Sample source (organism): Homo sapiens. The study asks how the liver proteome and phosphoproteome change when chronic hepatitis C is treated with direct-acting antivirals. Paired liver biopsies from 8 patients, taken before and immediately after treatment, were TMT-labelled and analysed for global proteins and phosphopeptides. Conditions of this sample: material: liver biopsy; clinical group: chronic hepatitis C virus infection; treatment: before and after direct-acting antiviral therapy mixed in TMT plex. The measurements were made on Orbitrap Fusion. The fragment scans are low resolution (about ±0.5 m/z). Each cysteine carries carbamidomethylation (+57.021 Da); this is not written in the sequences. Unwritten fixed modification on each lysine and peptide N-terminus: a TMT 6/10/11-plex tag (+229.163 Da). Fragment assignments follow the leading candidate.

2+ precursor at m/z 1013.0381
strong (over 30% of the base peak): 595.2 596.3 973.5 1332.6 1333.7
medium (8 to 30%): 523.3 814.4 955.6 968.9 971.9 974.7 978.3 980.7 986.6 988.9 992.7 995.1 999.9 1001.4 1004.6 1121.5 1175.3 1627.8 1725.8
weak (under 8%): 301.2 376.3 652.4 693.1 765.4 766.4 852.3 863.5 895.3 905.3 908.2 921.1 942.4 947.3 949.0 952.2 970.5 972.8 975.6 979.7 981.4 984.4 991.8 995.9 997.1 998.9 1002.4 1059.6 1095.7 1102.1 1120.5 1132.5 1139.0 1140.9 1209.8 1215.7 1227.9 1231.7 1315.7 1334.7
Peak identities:
b1: 301.2
y1: 376.3
y2: 523.3
b4-H3PO4: 595.2
b4-H3PO4+i: 596.3
y3: 652.4
b4: 693.1
y11²⁺: 814.4
b6: 905.3
b7-NH3: 1001.4
b7-NH3+i: 1002.4
y7: 1120.5
y9-NH3: 1315.7
y9: 1332.6
y11: 1627.8
Peptide candidates:
#1 APNT(+79.97)PDILEIEFK (0.99)
PTMs: phosphorylation on T4
Formula: C84[13C]8H148N17[15N]2O29P
Monoisotopic mass: 2024.0637 Da
Error: -1.0 ppm
Explained intensity: 32%
Backbone bonds with an ion: 7 of 12